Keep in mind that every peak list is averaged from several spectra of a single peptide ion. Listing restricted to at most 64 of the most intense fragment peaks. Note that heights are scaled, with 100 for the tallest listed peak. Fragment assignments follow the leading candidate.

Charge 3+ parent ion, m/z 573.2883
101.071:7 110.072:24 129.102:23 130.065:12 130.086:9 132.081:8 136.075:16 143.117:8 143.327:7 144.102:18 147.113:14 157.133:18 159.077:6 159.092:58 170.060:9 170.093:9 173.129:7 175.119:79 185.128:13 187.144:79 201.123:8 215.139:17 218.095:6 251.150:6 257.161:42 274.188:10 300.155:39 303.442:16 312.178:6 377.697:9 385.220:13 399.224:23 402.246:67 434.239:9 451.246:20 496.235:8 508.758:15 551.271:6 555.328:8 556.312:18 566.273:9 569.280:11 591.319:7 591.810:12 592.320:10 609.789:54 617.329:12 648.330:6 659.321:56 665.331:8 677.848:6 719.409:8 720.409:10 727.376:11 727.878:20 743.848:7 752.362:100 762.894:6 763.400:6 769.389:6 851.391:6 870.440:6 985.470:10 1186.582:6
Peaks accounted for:
175.12: y1
451.25: y7++
508.76: y8++
566.27: y9++
609.79: y10++
659.32: y11++
752.36: y12++
215.14: b2
743.85: y12-NH3++
187.14: a2
101.07: Q immonium
159.09: W immonium
Suggested sequence: TLWVSDDAEEQRIR - confident, 99%
Formula: C73H116N22O26; Calculated mass: 1716.8431 Da; Protein's organism: Escherichia coli

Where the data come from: Organism of origin: Escherichia coli. The fragments were produced by HCD.